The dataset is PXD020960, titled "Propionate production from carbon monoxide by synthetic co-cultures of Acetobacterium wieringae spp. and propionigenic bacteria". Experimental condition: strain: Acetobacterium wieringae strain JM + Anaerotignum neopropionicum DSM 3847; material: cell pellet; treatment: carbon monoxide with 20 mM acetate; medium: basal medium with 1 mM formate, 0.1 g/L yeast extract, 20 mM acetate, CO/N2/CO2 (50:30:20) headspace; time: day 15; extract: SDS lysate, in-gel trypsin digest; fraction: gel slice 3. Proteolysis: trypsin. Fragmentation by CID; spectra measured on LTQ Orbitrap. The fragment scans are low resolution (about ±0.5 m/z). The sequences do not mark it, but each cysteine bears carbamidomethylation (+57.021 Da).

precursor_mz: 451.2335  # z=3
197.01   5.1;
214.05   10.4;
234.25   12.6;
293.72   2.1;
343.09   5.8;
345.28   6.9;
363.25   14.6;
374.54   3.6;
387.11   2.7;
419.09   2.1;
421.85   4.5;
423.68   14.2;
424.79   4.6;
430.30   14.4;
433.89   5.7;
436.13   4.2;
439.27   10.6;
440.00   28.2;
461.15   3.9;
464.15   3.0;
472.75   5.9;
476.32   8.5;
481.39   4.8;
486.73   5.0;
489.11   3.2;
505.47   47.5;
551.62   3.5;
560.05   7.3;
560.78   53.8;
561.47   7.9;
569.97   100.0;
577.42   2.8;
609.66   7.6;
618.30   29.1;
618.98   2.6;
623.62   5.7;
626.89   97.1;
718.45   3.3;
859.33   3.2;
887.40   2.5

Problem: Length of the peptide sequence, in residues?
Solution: Peptide length = 11 residues.

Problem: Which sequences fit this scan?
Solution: VNEYKNQIESK
Certainty: 99%

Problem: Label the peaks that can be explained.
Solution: y9²⁺ = 569.97 | y10²⁺ = 626.89 | y9-H2O²⁺ = 560.78 | y8²⁺ = 505.47 | y10-NH3²⁺ or y10-H2O²⁺ = 618.30 | y3 = 363.25 | y7²⁺ = 423.68 | y2 = 234.25 | b2 = 214.05 | y4 = 476.32 | b9²⁺ = 560.05 | y3-H2O = 345.28 | b3 = 343.09 | y6 = 718.45

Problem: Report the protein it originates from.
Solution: YtxH domain-containing protein (ACWI_25780, A0A1F2PGU6, Acetobacterium wieringae), residues 75 to 85.

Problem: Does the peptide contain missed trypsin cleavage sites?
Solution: It contains 1, located after K5.

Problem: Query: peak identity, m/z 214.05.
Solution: The m/z 214.05 peak is b2, meaning the first 2 residues (VN), charge 1+.

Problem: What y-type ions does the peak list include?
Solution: y2, y3, y4, y6, y7, y8, y9 and y10.